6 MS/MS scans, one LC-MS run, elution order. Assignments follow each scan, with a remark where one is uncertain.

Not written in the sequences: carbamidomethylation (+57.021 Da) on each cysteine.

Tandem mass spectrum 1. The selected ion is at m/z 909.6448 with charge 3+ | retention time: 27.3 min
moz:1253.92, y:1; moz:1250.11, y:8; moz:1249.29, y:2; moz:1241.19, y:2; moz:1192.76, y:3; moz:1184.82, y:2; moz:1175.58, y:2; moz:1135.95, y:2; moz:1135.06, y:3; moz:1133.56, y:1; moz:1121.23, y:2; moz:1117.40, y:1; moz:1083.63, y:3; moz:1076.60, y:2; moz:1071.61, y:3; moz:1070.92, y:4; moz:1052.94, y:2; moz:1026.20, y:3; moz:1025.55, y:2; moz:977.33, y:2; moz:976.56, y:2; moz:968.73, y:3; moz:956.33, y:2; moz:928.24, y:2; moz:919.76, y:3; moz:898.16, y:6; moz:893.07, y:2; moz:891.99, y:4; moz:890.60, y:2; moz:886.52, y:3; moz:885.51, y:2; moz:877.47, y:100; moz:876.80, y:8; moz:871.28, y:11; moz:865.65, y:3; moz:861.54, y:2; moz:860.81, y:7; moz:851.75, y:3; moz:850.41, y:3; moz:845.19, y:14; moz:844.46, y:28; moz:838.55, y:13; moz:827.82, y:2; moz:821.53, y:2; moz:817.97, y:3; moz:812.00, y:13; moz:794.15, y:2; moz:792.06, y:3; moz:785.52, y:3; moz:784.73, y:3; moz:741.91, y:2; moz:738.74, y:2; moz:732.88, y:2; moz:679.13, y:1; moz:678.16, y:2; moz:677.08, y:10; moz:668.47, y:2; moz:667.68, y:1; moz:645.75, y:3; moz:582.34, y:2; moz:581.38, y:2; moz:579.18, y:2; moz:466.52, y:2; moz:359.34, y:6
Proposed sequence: GRS(+79.97)T(+79.97)DDYS(+79.97)EADEDDEEEGKPSR (tentative); GRS(+79.97)T(+79.97)DDY(+79.97)SEADEDDEEEGKPSR (speculative)
Ion assignments for the leading candidate: {"y3": 359.34, "y11++": 645.75, "b5": 677.08, "b5 iso1": 678.16, "prec-H3PO4+++": 877.47, "y17++": 1026.20}

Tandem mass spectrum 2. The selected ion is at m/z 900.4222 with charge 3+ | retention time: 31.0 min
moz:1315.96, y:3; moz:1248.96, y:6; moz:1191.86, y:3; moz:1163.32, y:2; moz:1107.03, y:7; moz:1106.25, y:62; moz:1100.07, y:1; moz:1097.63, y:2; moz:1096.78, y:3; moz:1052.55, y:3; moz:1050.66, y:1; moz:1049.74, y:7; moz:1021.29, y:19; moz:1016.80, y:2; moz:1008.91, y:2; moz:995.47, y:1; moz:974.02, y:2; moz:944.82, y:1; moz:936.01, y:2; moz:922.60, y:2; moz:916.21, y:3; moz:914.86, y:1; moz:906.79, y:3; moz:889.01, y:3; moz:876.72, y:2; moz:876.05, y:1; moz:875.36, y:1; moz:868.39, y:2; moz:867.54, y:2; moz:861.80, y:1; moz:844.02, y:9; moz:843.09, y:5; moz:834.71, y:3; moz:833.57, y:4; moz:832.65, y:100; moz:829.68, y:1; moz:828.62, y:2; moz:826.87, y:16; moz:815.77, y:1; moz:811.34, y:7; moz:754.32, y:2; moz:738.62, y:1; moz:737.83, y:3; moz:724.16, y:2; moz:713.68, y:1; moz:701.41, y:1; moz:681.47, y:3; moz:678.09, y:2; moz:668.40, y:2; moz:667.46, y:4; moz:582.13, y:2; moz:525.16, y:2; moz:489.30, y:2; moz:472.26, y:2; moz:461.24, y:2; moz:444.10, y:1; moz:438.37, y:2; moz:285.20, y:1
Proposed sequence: GFP(+15.99)GNP(+15.99)GPP(+15.99)GSP(+15.99)GAAGHQGAIGSP(+15.99)GPAGPR (speculative)
Ion assignments: {"y7": 667.46, "y7 iso1": 668.40, "y25+++": 737.83, "y9": 811.34, "y28-NH3+++ or y28-H2O+++": 826.87, "y28+++": 832.65, "y19++ or b19-H2O++": 844.02, "y21++": 916.21, "y23++": 1021.29, "y24++": 1049.74, "y12": 1052.55, "y25++": 1106.25, "y27++": 1191.86}

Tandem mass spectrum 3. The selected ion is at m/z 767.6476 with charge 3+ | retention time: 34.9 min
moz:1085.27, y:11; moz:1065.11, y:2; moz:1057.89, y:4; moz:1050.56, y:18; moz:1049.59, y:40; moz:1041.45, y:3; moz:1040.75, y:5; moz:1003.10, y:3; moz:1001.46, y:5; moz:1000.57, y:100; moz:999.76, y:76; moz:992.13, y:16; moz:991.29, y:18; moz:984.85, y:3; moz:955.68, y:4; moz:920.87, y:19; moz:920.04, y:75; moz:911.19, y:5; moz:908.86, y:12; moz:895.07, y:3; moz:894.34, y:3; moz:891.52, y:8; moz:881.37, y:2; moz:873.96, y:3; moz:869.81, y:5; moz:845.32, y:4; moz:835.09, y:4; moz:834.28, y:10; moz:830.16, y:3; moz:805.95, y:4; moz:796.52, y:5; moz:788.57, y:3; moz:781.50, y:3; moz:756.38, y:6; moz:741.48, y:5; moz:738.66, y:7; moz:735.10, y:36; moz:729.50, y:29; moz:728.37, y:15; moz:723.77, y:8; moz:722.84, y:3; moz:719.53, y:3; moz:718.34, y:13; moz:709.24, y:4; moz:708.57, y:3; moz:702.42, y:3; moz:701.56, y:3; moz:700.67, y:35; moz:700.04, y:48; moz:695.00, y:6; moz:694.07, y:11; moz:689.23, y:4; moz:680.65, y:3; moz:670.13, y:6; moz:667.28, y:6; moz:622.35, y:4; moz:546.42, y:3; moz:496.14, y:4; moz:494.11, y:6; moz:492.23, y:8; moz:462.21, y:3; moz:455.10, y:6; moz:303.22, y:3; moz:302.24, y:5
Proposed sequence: MAVCGNGEVEEDEICDCGKK picked at isotope +1 (good)
Ion assignments: {"b3": 302.24, "b4": 462.21, "y4": 492.23, "y18-H2O+++": 694.07, "y18+++": 700.04, "y19+++": 723.77, "y12++": 741.48, "y13++": 805.95, "y14++": 834.28, "y15++": 891.52, "y16++": 920.04, "y17++": 999.76, "y18++": 1049.59, "y19++": 1085.27}

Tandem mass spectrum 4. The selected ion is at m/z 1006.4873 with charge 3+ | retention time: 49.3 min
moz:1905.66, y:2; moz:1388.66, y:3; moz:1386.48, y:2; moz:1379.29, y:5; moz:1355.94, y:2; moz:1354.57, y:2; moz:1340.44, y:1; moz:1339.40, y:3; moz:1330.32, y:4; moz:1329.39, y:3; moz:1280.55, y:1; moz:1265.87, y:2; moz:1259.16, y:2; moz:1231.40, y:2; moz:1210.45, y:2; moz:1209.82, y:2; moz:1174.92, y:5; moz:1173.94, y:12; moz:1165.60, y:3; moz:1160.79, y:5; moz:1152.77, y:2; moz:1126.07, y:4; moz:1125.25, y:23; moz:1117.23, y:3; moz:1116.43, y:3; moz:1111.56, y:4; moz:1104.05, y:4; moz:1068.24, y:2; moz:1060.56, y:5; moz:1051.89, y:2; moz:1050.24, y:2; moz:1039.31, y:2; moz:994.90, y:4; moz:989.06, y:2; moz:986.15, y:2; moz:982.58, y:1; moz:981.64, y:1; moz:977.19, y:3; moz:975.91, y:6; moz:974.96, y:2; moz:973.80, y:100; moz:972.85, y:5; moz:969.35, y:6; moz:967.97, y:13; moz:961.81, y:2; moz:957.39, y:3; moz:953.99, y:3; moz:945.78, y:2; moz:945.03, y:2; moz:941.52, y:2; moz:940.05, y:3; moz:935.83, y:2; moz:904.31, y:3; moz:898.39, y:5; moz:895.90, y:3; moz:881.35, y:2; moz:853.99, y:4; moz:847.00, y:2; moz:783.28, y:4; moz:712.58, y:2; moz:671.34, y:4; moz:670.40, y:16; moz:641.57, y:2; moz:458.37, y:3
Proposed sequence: IKEEVLSES(+79.97)ETEAHQDAAALDPDVVIK picked at isotope +1 (tentative); IKEEVLS(+79.97)ESETEAHQDAAALDPDVVIK picked at isotope +1 (speculative); IKEEVLSESET(+79.97)EAHQDAAALDPDVVIK picked at isotope +1 (speculative)
Ion assignments for the leading candidate: {"y4": 458.37, "y6": 670.40, "y6 iso1": 671.34, "b15-H3PO4++": 847.00, "b15++": 895.90, "y8": 898.39, "b16-H3PO4++": 904.31, "b17-H3PO4++": 940.05, "y9": 969.35, "prec-H3PO4+++": 973.80, "b18-H3PO4++": 975.91, "y21-H3PO4++": 1104.05, "y11": 1111.56, "b20++": 1116.43, "b21-H3PO4++": 1125.25, "y22-H3PO4++": 1160.79, "b21++": 1173.94, "b23-H3PO4++": 1231.40, "b25-H3PO4++": 1330.32, "y25-H3PO4++": 1339.40, "y13": 1354.57, "b26-H3PO4++": 1386.48, "b16": 1905.66}

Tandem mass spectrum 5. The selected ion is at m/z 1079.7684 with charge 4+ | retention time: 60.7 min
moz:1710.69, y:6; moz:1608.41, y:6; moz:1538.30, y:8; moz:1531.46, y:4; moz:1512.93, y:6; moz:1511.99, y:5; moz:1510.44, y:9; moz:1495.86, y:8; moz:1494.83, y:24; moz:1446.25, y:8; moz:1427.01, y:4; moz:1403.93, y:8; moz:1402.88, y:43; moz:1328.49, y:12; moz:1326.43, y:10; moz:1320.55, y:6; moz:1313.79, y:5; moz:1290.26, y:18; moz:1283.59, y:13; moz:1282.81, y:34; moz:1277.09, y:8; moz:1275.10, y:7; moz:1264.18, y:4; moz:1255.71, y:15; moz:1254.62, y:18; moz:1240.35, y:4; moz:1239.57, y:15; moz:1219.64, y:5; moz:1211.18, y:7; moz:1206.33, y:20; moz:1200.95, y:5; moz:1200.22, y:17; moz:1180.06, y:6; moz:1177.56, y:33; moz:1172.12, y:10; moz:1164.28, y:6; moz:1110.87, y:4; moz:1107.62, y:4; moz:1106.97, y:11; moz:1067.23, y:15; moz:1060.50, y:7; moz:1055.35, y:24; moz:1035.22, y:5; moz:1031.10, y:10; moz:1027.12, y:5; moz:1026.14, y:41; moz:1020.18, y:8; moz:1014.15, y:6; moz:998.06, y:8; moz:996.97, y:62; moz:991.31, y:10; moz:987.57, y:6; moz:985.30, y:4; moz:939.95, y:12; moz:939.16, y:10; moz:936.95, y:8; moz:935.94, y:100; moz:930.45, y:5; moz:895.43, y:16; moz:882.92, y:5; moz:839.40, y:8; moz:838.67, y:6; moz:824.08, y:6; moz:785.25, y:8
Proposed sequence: LKDLPMSPDLESPSPQASCQAAISDFSTDRIDFFSALEK picked at isotope +2 (good); LKDLPMSPDLESPSPQ(+0.98)ASCQAAISDFSTDRIDFFSALEK picked at isotope +1 (speculative)
Ion assignments for the leading candidate: {"b7": 785.25, "y25+++": 935.94, "y27+++": 996.97, "y28+++": 1026.14, "y19++": 1067.23, "y30+++": 1106.97, "y32+++": 1177.56, "y33+++": 1206.33, "y21++": 1211.18, "b11": 1239.57, "y22++": 1254.62, "y23++": 1290.26, "b12": 1326.43, "y25++": 1402.88, "y26++": 1446.25, "y27++": 1494.83, "y28++": 1538.30}

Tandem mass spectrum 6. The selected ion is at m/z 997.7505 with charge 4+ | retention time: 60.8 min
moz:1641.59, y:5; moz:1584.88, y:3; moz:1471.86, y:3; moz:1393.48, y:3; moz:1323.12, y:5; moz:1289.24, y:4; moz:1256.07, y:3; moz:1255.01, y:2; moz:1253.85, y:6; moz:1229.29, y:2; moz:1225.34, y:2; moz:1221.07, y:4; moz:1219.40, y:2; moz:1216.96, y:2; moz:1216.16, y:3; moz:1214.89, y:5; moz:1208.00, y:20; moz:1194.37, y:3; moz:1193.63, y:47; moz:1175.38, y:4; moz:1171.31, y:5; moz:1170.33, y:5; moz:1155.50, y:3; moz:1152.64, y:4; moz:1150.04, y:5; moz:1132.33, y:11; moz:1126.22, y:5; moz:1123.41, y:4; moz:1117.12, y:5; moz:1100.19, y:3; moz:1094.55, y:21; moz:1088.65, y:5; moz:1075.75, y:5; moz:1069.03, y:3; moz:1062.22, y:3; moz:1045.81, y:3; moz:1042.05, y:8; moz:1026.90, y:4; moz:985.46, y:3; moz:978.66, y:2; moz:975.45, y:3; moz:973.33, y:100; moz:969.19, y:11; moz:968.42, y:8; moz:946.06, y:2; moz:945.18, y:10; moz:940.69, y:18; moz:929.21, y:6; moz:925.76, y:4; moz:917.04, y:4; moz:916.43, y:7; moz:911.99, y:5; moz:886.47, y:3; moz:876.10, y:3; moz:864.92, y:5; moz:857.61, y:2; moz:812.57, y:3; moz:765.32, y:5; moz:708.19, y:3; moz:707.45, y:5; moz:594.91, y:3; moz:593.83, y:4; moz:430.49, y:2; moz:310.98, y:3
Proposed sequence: DIHLDLPSTNFVCKDVEDSLPIKESAQAVAVALS(+79.97)PK picked at isotope +1 (good)
Ion assignments: {"b6": 707.45, "y7": 765.32, "y18++": 945.18, "prec-H3PO4++++": 973.33, "b28+++": 1042.05, "y30+++": 1094.55, "y31+++": 1132.33, "y33+++": 1208.00}

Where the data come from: Derived from Mus musculus. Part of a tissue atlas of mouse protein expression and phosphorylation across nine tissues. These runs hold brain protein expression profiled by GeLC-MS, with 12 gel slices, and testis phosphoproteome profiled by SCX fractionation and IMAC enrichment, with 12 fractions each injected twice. Experimental condition: run type: fraction series; material: testis; extract: phosphopeptides, SCX-IMAC enrichment; fraction: 11. Protein cleavage by trypsin. MS/MS on LTQ Orbitrap, fragmentation by CID. Low-resolution MS/MS; allow 0.5 m/z on fragment masses.